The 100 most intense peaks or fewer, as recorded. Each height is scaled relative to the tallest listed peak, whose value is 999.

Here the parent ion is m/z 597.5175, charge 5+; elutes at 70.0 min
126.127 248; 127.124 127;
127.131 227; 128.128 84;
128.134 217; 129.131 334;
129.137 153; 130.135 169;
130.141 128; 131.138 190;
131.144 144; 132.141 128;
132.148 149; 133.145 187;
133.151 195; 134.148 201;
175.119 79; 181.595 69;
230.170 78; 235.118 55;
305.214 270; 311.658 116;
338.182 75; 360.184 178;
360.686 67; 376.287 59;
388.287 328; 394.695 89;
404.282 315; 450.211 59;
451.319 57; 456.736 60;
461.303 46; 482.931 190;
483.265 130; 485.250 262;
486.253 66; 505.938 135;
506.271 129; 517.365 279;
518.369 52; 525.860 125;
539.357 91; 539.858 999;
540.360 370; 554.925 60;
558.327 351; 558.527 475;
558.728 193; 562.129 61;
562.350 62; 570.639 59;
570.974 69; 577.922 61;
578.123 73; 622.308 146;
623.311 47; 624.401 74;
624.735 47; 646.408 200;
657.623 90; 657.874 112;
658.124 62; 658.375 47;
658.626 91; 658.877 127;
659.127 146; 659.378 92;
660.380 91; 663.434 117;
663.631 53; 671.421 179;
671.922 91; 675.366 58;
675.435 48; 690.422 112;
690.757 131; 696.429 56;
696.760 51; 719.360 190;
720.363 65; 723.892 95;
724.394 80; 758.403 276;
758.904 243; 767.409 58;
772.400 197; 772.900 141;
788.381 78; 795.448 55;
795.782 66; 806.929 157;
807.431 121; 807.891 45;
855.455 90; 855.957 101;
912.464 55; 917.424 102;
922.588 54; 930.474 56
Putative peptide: [TMTpro]-VLEK[TMTpro]PPS[Phospho]PK[TMTpro]ES[Phospho]PHFYR
Confidence: high
Mods: a TMTpro tag on the N-terminus, a TMTpro tag on K4, phosphorylation on S7, a TMTpro tag on K9 and phosphorylation on S11
Chemical formula: C113[13C]21H212N26[15N]6O39P2
Share of listed intensity explained: 56%
Cleavages seen: 9 of 15
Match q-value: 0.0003
Order not shown by the fragments: P5-S11
Explained peaks: [(175.119, "y(1)"), (338.182, "y(2)"), (485.250, "y(3)"), (622.308, "y(4)"), (311.658, "y(4)(2+)"), (719.360, "y(5)"), (360.184, "y(5)(2+)"), (404.282, "b(1)"), (517.365, "b(2)"), (646.408, "b(3)"), (539.858, "b(4)(2+)"), (788.381, "y(6)-98"), (394.695, "y(6)-98(2+)"), (917.424, "y(7)-98"), (675.366, "y(8)-98(2+)"), (723.892, "y(9)-98(2+)"), (671.421, "b(7)-98(2+)"), (376.287, "a(1)"), (577.922, "precursor-98(5+)"), (675.435, "int(LEK[TMTpro])"), (305.214, "whole tag"), (126.127, "reporter ion"), (127.124, "reporter ion"), (127.131, "reporter ion"), (128.128, "reporter ion"), (128.134, "reporter ion"), (129.131, "reporter ion"), (129.137, "reporter ion"), (130.135, "reporter ion"), (130.141, "reporter ion"), (131.138, "reporter ion"), (131.144, "reporter ion"), (132.141, "reporter ion"), (132.148, "reporter ion"), (133.145, "reporter ion"), (133.151, "reporter ion"), (134.148, "reporter ion"), (360.686, "y(5)(2+)+i"), (486.253, "y(3)+i"), (518.369, "b(2)+i"), (540.360, "b(4)(2+)+i"), (578.123, "precursor-98(5+)+i"), (623.311, "y(4)+i"), (671.922, "b(7)-98(2+)+i"), (720.363, "y(5)+i"), (724.394, "y(9)-98(2+)+i")]

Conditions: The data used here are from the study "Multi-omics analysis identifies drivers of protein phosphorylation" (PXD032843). Source organism: Mus musculus. Conditions of this sample: strain: Collaborative Cross strains (mixed in multiplex); material: heart; treatment: fasted 6 hours; extract: Fe-NTA phosphopeptide enrichment; multiplexed samples: male and female mice of 58 Collaborative Cross strains plus pooled reference. Protein digestion was performed with trypsin. Fragmentation was done with HCD.